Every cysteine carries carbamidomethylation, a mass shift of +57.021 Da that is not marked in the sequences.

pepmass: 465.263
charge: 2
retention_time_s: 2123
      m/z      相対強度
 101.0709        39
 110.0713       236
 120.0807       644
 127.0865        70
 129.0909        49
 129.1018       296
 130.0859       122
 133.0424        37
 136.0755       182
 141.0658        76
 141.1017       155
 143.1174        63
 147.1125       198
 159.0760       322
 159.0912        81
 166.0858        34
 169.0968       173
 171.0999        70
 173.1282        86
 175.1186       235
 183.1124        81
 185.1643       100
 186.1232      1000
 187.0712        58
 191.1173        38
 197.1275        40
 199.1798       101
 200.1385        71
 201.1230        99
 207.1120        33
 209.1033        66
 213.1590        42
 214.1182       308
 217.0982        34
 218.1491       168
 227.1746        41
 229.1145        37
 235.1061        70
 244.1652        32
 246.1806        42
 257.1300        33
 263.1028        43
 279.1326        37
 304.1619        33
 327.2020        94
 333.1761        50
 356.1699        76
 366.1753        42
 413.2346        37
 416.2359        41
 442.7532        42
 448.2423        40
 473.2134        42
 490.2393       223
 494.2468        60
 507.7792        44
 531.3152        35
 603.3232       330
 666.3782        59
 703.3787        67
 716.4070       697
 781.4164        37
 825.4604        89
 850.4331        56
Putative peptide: NVLLWER (strong)
Modifications: none
Elemental formula: C43H68N12O11
Calculated monoisotopic mass: 928.5131 Da
Share of listed intensity explained: 38%
Cleavages seen: 5 of 6
Order not shown by the fragments: N1-V2
Marked peaks: y1 175.1186 | y2 304.1619 | y3 490.2393 | y4 603.3232 | y5 716.4070 | b2 214.1182 | b3 327.2020 | y3-NH3 473.2134 | a2 186.1232 | imm W 159.0912

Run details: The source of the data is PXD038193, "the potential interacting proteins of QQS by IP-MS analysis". The sample was taken from Arabidopsis thaliana. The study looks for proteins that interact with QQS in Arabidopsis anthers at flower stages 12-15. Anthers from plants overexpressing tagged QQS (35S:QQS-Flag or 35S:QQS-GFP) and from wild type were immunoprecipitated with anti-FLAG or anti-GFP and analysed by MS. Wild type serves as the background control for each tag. Enzymatic digestion was performed using trypsin. Fragmentation: HCD; instrument: LTQ.